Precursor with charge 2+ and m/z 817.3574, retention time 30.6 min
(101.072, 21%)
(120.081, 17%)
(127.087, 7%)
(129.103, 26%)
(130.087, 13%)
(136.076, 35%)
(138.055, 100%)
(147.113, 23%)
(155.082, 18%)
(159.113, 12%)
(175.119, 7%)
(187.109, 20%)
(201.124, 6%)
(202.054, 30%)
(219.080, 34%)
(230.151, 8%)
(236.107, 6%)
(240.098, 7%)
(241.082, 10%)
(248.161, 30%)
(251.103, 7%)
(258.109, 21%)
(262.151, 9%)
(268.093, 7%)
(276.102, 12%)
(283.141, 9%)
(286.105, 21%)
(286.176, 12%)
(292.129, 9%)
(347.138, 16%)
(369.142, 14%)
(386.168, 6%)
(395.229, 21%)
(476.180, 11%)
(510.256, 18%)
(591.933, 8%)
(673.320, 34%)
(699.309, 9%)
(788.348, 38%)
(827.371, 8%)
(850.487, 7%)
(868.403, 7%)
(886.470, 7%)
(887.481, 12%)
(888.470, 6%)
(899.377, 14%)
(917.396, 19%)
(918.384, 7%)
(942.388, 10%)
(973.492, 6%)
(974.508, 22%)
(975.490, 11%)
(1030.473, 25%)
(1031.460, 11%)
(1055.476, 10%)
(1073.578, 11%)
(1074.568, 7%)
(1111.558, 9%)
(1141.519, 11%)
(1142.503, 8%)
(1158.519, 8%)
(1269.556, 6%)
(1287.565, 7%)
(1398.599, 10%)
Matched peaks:
147.113 → y1+ +K
248.161 → y2+ +T
395.229 → y3+ +F
510.256 → y4+ +D
673.320 → y5+ +Y
788.348 → y6+ +N[Deamidated]
917.396 → y7+ +E
1030.473 → y8+ +L
1287.565 → y10+ +EQ
219.080 → b2+ +AM[Oxidation]
347.138 → b3+ +Q
476.180 → b4+ +E
129.103 → y1-H2O+
130.087 → y1-NH3+
230.151 → y2-H2O+
386.168 → y6-NH3++
899.377 → y7-H2O+
1269.556 → y10-H2O+
1398.599 → y11-NH3+
155.082 → b2-CH4SO+
283.141 → b3-CH4SO+
699.309 → b6-H2O+
240.098 → int. QE-H2O
258.109 → int. QE
276.102 → int. M[Oxidation]Q
101.072 → imm Q
120.081 → imm F
136.076 → imm Y
Sequences that fit:
1) AM[Oxidation]QEQLEN[Deamidated]YDFTK 99%
Modifications: oxidation on M2 and deamidation on N8
Calculated monoisotopic mass: 1632.6978 Da
Precursor error: +1.5 ppm
Intensity explained: 52%
Bonds covered: 11 of 12
Source protein: EH domain-containing protein 4 (EHD4, Q9H223)
Residues: 361-373
Protein's organism: Homo sapiens
Precursor neutral mass: 1632.700 Da
Residues the ladder does not order: A1-M2

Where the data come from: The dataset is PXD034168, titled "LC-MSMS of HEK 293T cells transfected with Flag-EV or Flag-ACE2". The biological material was derived from Homo sapiens. Sample details: strain: HEK293T; material: cell lysate; genotype: Flag empty vector; treatment: bait: none (Flag empty vector control); extract: anti-FLAG M2 immunoprecipitation, whole gel lane. The sample was digested using trypsin. Which instrument and fragmentation? Q Exactive HF and HCD.